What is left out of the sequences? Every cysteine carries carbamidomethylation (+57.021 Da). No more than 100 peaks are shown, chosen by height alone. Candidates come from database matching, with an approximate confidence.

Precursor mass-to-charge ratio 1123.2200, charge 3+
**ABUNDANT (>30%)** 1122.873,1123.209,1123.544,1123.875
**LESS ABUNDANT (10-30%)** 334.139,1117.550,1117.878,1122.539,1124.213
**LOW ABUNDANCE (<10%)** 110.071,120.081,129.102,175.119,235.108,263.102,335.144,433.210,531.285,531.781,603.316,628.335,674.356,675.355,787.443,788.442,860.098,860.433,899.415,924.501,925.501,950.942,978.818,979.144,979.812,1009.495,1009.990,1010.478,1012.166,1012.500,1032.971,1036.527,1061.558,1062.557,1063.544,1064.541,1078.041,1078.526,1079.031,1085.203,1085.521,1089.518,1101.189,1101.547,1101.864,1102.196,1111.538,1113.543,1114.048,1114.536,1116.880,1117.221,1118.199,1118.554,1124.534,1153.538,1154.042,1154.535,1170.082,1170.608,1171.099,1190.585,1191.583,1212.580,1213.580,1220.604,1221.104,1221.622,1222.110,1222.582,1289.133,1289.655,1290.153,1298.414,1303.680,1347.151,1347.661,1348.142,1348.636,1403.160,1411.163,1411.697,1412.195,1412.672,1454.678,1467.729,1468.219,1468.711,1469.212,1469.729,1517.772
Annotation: 175.119 [y(1)+ +R] | 603.316 [y(5)+] | 674.356 [y(6)+ +A] | 787.443 [y(7)+ +L] | 924.501 [y(8)+ +H] | 1061.558 [y(9)+ +H] | 531.285 [y(9)++] | 1190.585 [y(10)+ +E] | 1303.680 [y(11)+ +I] | 1009.990 [y(17)++] | 1078.526 [y(18)++ +H] | 1170.608 [y(20)++ +LA] | 1289.655 [y(22)++ +HT] | 1347.151 [y(23)++ +D] | 1411.697 [y(24)++ +E] | 1517.772 [y(26)++ +VL] | 1012.166 [y(26)+++] | 263.102 [b(2)+ +DF] | 334.139 [b(3)+ +A] | 433.210 [b(4)+ +V] | 1212.580 [b(11)+] | 1032.971 [b(18)++] | 1089.518 [b(19)++ +I] | 1154.042 [b(20)++ +E] | 1222.582 [b(21)++ +H] | 1403.160 [y(24)-NH3++] | 1010.478 [b(9)-H2O+] | 1213.580 [b(21)-H2O++] | 235.108 [a(2)+] | 1123.209 [parent+++] | 110.071 [immonium H] | 120.081 [immonium F] | 335.144 [b(3)+ 13C] | 675.355 [y(6)+ 13C] | 788.442 [y(7)+ 13C] | 925.501 [y(8)+ 13C] | 1012.500 [y(26)+++ 13C] | 1062.557 [y(9)+ 13C] | 1079.031 [y(18)++ 13C] | 1123.544 [parent+++ 13C] | 1123.875 [parent+++ 13C2] | 1124.213 [parent+++ 13C3] | 1154.535 [b(20)++ 13C] | 1191.583 [y(10)+ 13C] | 1290.153 [y(22)++ 13C] | 1347.661 [y(23)++ 13C] | 1412.195 [y(24)++ 13C]
Plausible peptides:
* DFAVLEDHTLAHSLQ(deam)EQEIEHHLASNVQR [0.35]
* DFAVLEDHTLAHSLQEQ(deam)EIEHHLASNVQR [0.35]
* DFAVLEDHTLAHSLQEQEIEHHLASNVQR isolated at M+1 [0.30]
Protein match: Coiled-coil domain-containing protein 50 (CCDC50, Q8IVM0) | Species: Homo sapiens

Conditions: Sample: Homo sapiens. Sample details: material: formalin-fixed paraffin-embedded tumor tissue; clinical group: diffuse large B-cell lymphoma; mixed: patient tumor and super-SILAC cell line standard; extract: tryptic peptides, strong anion exchange fractionation. The digestion used trypsin. Peptides were fragmented with HCD.